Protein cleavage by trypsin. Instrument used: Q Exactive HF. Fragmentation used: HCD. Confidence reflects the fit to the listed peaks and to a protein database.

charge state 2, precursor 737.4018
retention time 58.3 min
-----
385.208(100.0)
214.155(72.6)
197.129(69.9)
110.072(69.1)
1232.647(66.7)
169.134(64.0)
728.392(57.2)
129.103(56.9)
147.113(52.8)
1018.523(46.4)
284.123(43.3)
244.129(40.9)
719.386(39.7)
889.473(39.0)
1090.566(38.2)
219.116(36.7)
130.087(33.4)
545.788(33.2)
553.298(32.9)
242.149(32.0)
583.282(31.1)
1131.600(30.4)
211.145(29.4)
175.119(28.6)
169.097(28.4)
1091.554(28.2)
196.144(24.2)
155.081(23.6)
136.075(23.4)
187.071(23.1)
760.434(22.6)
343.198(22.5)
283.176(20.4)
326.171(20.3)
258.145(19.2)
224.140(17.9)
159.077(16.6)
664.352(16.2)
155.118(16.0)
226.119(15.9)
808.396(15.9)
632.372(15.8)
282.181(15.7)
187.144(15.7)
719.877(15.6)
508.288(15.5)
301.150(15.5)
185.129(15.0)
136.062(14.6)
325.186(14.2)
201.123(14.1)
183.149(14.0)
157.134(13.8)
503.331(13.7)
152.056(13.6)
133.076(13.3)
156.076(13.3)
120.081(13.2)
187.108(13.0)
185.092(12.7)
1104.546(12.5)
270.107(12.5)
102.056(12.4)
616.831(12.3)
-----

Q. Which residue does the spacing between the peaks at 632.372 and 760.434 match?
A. Observed difference: 128.062. Matching residue: glutamine (Q). Residue mass: 128.059.

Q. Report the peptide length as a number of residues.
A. Residue count: 12.

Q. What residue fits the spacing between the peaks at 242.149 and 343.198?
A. A difference of 101.049 is observed; it matches threonine (T), residue mass 101.048.

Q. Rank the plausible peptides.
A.
#1 QLTLEEQESLRK [0.99]

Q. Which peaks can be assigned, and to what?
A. 147.113 y1 | 503.331 y4 | 632.372 y5 | 760.434 y6 | 889.473 y7 | 1018.523 y8 | 1131.600 y9 | 1232.647 y10 | 616.831 y10^2+ | 242.149 b2 | 343.198 b3 | 664.352 b11^2+ | 129.103 y1-18 | 130.087 y1-17 | 224.140 b2-18 | 325.186 b3-18 | 326.171 b3-17 | 214.155 a2 | 728.392 prec-18^2+ | 102.056 E immonium

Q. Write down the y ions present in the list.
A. y1, y4, y5, y6, y7, y8, y9 and y10.